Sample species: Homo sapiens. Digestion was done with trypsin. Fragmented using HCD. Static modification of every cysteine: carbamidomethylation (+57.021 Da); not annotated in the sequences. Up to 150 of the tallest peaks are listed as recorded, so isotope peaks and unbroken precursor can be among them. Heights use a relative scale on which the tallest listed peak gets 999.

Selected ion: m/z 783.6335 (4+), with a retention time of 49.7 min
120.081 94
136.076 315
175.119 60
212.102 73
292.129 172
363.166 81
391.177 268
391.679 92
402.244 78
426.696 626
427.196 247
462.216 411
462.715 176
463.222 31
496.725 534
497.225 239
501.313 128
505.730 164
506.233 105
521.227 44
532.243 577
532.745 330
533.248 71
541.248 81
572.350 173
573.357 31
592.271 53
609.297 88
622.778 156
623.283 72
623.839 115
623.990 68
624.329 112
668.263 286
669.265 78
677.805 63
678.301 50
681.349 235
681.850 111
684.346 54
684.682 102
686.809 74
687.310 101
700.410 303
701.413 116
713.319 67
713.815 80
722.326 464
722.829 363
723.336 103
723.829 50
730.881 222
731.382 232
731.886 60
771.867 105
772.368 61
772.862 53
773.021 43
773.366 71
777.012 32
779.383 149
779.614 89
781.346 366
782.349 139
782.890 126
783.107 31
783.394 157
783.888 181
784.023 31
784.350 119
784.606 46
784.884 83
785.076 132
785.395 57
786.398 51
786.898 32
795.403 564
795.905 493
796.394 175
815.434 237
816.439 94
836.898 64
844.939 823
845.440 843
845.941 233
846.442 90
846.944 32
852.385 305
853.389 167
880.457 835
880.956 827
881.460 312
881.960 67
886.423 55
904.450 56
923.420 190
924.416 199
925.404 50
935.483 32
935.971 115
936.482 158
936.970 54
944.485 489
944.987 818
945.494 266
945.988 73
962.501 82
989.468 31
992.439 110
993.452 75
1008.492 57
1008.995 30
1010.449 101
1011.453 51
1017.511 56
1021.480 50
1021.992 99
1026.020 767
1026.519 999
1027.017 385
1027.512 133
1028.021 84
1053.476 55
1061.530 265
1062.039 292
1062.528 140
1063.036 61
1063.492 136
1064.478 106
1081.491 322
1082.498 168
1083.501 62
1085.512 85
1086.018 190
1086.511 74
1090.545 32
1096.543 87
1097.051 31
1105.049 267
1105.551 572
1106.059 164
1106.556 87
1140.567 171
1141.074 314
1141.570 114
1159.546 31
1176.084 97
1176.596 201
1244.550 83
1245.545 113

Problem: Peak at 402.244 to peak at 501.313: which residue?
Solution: Difference 99.069, in line with valine (V) (residue mass 99.068).

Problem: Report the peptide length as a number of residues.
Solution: It contains 29 residues.

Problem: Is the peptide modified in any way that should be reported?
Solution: No reportable modification.

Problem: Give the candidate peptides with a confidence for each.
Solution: HASQDELAASAYQAVEVDRQFDGAAVQVR
Conf.: 99%

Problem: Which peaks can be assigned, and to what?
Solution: y18²⁺+i = 1026.52; y15²⁺+i = 845.44; y16²⁺ = 880.46; y16²⁺+i = 880.96; y15²⁺ = 844.94; y17²⁺+i = 944.99; y18²⁺ = 1026.02; b8²⁺ = 426.70; b11-H2O²⁺ = 532.24; y20²⁺+i = 1105.55; y14²⁺ = 795.40; b10-H2O²⁺ = 496.73; y14²⁺+i = 795.91; y17²⁺ = 944.49; b14²⁺ = 722.33; b9²⁺ = 462.22; y18²⁺+2i = 1027.02; b7 = 781.35; b14²⁺+i = 722.83; b11-H2O²⁺+i = 532.75; b11 = 1081.49; immonium Y = 136.08; y21²⁺+i = 1141.07; y16²⁺+2i = 881.46; b8 = 852.39; y7 = 700.41; y19²⁺+i = 1062.04; b6 = 668.26; b7²⁺ = 391.18; y20²⁺ = 1105.05; y17²⁺+2i = 945.49; y19²⁺ = 1061.53; b8²⁺+i = 427.20; b10-H2O²⁺+i = 497.23; y8 = 815.43; y12²⁺ = 681.35; y15²⁺+2i = 845.94; y13²⁺+i = 731.38; y13²⁺ = 730.88; y22²⁺+i = 1176.60; b9+i = 924.42; b20²⁺+i = 1086.02; b9 = 923.42; b9²⁺+i = 462.72; y5 = 572.35; internal YQ = 292.13; y21²⁺ = 1140.57; b11+i = 1082.50; b8+i = 853.39; y20²⁺+2i = 1106.06; b10²⁺ = 505.73; b12²⁺ = 622.78; precursor-NH3⁴⁺ = 779.38; b7+i = 782.35; y18²⁺+3i = 1027.51; y4 = 501.31; y7+i = 701.41; y17-NH3²⁺ = 935.97; y11²⁺ = 623.84; y21²⁺+2i = 1141.57; b12+i = 1245.55; y12²⁺+i = 681.85; b10-H2O = 992.44; b10²⁺+i = 506.23; b15²⁺ = 771.87; b14²⁺+2i = 723.34; y18³⁺+i = 684.68; b10 = 1010.45; b13²⁺+i = 687.31; y22²⁺ = 1176.08; y8+i = 816.44; immonium F = 120.08; b7²⁺+i = 391.68; y15²⁺+3i = 846.44; y20-NH3²⁺ = 1096.54; y20²⁺+3i = 1106.56; b20²⁺ = 1085.51; b12 = 1244.55; y9 = 962.50; internal AYQ = 363.17; b11²⁺ = 541.25; b14-NH3²⁺ = 713.82; y3 = 402.24; b6+i = 669.27; b13²⁺ = 686.81; b20²⁺+2i = 1086.51; y17²⁺+3i = 945.99; b12²⁺+i = 623.28; b11-H2O²⁺+2i = 533.25; y16²⁺+3i = 881.96; b14-H2O²⁺ = 713.32; b13-H2O²⁺ = 677.81; b11+2i = 1083.50; b15²⁺+i = 772.37; y1 = 175.12; y13²⁺+2i = 731.89; y18-NH3²⁺ = 1017.51; y18³⁺ = 684.35; b10+i = 1011.45; b13-H2O²⁺+i = 678.30; b19²⁺ = 1021.48; y17-H2O²⁺ = 935.48; y5+i = 573.36; y20-NH3²⁺+i = 1097.05

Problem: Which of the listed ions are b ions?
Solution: b6, b7, b8, b9, b10, b11, b12, b13, b14, b15, b19 and b20.

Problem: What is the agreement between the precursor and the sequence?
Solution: That is an error of -0.6 ppm, since the calculated m/z is 783.6340.

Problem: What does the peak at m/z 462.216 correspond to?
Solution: The ion b9²⁺ accounts for m/z 462.216: the first 9 residues (HASQDELAA), charge 2+.